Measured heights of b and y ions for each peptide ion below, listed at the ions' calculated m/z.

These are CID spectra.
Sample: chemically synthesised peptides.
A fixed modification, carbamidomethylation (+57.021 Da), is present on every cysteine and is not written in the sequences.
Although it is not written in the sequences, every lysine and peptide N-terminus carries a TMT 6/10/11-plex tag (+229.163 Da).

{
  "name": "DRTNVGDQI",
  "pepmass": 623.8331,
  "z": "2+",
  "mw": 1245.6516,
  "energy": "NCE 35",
  "mz": [345.20,358.70,436.74,494.26,558.29,602.35,902.47,987.51],
  "rel": [30,10,10,999,160,30,20,20],
  "assignment": ["b1","b4^2+","b6^2+","b7^2+","b8^2+","b3","y8","b7"]
}

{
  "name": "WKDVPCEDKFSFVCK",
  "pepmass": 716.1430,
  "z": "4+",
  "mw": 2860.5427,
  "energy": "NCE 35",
  "mz": [376.28,387.26,416.25,444.77,494.31,536.31,616.01,625.66,635.37,665.03,687.37,694.04,743.07,744.88,776.09,782.44,809.44,816.11,829.43,869.48,888.53,889.45,923.51,937.98,987.60,1016.54,1040.56,1045.03,1114.09],
  "rel": [40,40,10,999,350,130,40,60,80,50,320,70,100,230,110,60,30,30,20,60,80,80,10,729,599,30,20,20,20],
  "assignment": ["y1","b2^2+","b1","b3^2+","b4^2+","y2","b9^3+","y11^3+","y3","b10^3+","b7^2+","b11^3+","b12^3+","b8^2+","b13^3+","y4","y9^2+","y14^3+","b14^3+","y5","b3","y10^2+","b9^2+","y11^2+","b4","y6","b11^2+","y13^2+","b12^2+"]
}

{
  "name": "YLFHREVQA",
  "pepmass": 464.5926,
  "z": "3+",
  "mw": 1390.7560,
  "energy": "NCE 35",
  "mz": [218.11,301.67,370.20,393.23,395.73,443.73,446.22,473.78,506.32,538.30,587.83,602.33,651.86,653.39,739.38],
  "rel": [26,51,103,77,128,128,154,26,154,282,871,154,999,384,51],
  "assignment": ["y2","y5^2+","y6^2+","b1","b4^2+","y7^2+","y4","b5^2+","b2","b6^2+","b7^2+","y5","b8^2+","b3","y6"]
}

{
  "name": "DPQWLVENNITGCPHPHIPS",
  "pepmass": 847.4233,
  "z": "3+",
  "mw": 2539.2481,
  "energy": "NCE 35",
  "mz": [344.18,345.20,442.25,550.30,551.76,570.31,608.30,665.32,687.36,722.34,756.39,784.41,786.86,836.40,869.47,892.94,944.44,968.54,985.98,995.99,1001.46,1044.51,1097.58,1098.54,1102.51,1113.04,1169.58,1211.63,1215.59,1325.67,1329.64,1438.75,1443.68,1539.80,1572.72,1596.82,1671.79],
  "rel": [75,321,19,207,207,415,94,113,151,189,641,603,358,264,679,132,113,792,113,453,547,38,453,453,924,434,999,170,207,94,113,57,132,113,94,57,38],
  "assignment": ["y6^2+","b1","b2","y5","y10^2+","b3","y11^2+","y12^2+","y6","y13^2+","b4","y7","y14^2+","y15^2+","b5","y16^2+","y8","b6","y17^2+","b15^2+","y9","b16^2+","b7","y19^2+","y10","b17^2+","b18^2+","b8","y11","b9","y12","b10","y13","b11","y14","b12","y15"]
}

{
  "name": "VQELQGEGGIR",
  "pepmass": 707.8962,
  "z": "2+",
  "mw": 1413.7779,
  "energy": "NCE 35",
  "mz": [288.20,329.24,345.22,402.25,457.30,531.29,586.34,588.31,716.37,827.48,829.45,884.50,958.50,1013.55,1070.57,1086.55,1127.59,1240.67],
  "rel": [20,450,30,999,320,50,819,310,170,579,739,190,340,969,210,829,350,290],
  "assignment": ["y2","b1","y3","y4","b2","y5","b3","y6","y7","b5","y8","b6","y9","b7","b8","y10","b9","b10"]
}

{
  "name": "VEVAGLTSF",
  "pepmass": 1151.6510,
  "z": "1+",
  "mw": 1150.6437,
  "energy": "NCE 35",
  "mz": [329.24,458.28,557.35,628.39,685.41,798.49,823.42,899.54,986.57],
  "rel": [30,340,370,460,679,999,20,719,659],
  "assignment": ["b1","b2","b3","b4","b5","b6","y8","b7","b8"]
}

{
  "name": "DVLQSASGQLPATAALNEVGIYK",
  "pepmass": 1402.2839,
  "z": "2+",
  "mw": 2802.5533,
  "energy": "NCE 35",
  "mz": [444.27,539.34,557.35,652.42,685.41,709.44,772.44,808.51,843.48,930.51,937.56,987.53,1051.60,1115.59,1164.68,1228.67,1230.19,1235.72,1306.76,1325.73,1407.80,1478.84,1497.81,1568.85,1575.89,1639.89,1688.98,1752.97,1817.04,1867.01,1874.06,1961.09,1996.05],
  "rel": [60,140,110,30,180,260,100,140,160,140,60,70,200,829,190,969,230,200,170,30,30,40,60,70,999,90,210,70,30,20,110,100,70],
  "assignment": ["b2","y2","b3","y3","b4","y4","b5","y5","b6","b7","y6","b8","y7","b9","y8","b10","y22^2+","y9","y10","b11","y11","y12","b13","b14","y13","b15","y14","b16","y15","b17","y16","y17","b18"]
}

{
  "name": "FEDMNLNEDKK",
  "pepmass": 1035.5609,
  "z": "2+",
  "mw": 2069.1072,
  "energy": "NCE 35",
  "mz": [376.28,377.24,506.28,602.87,621.31,659.89,725.41,733.53,752.35,782.92,847.45,848.56,866.39,977.60,979.48,1091.65,1093.52,1204.73,1222.56,1318.77,1337.59,1449.81,1564.84,1693.88,1694.85],
  "rel": [50,40,80,20,490,10,270,999,70,80,110,150,120,60,110,130,70,90,120,90,859,420,80,40,70],
  "assignment": ["y1","b1","b2","y6^2+","b3","y7^2+","y8^2+","y2","b4","y9^2+","y10^2+","y3","b5","y4","b6","y5","b7","y6","b8","y7","b9","y8","y9","y10","b10"]
}

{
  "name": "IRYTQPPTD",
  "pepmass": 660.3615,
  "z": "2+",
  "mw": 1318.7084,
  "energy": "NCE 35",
  "mz": [235.09,332.15,343.25,382.24,429.20,446.27,489.24,494.79,499.36,543.32,557.26,593.84,763.47,891.52,977.47,988.58],
  "rel": [30,180,40,10,999,200,10,370,50,230,120,430,90,939,70,20],
  "assignment": ["y2","y3","b1","b4^2+","y4","b5^2+","y8^2+","b6^2+","b2","b7^2+","y5","b8^2+","b4","b5","y8","b6"]
}

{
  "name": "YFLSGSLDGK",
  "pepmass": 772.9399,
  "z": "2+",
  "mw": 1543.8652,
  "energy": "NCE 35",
  "mz": [376.28,393.23,433.30,540.30,548.32,653.39,661.41,740.42,748.44,797.44,805.46,884.47,892.49,997.56,1005.58,1112.58,1152.65,1169.60],
  "rel": [40,240,999,340,130,310,70,190,90,60,200,100,380,60,230,869,250,30],
  "assignment": ["y1","b1","y2","b2","y3","b3","y4","b4","y5","b5","y6","b6","y7","b7","y8","b8","y9","b9"]
}

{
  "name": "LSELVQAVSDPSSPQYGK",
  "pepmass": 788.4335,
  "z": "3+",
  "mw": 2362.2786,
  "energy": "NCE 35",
  "mz": [343.25,362.71,376.28,411.24,430.29,433.30,454.76,546.80,559.33,596.36,604.31,647.83,672.41,697.36,724.42,732.88,771.48,821.47,846.44,899.54,908.50,967.51,970.58,995.54,1011.02,1069.65,1092.59,1156.68,1207.62,1271.70,1294.65,1455.79,1542.82],
  "rel": [268,30,790,313,15,343,134,999,45,239,805,179,328,164,254,164,581,939,75,239,209,45,268,60,15,522,731,119,89,507,179,15,45],
  "assignment": ["b1","y4^2+","y1","y5^2+","b2","y2","y6^2+","y8^2+","b3","y3","y9^2+","y10^2+","b4","y11^2+","y4","y12^2+","b5","y5","y14^2+","b6","y6","y16^2+","b7","y7","y17^2+","b8","y8","b9","y9","b10","y10","b12","b13"]
}

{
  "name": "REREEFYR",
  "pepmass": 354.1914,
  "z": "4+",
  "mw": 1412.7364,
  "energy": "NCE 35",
  "mz": [175.12,193.64,224.48,243.13,258.16,267.49,307.65,310.50,336.21,338.18,343.50,359.53,372.17,386.27,400.73,413.88,450.22,465.25,485.25,515.31,538.79,614.29,620.32,743.34],
  "rel": [202,71,119,48,738,392,404,880,238,999,190,95,24,24,36,297,83,95,464,119,83,119,71,24],
  "assignment": ["y1","b1^2+","b3^3+","y3^2+","b2^2+","b4^3+","y4^2+","b5^3+","b3^2+","y2","y7^3+","b6^3+","y5^2+","b1","b4^2+","b7^3+","y6^2+","b5^2+","y3","b2","b6^2+","y4","b7^2+","y5"]
}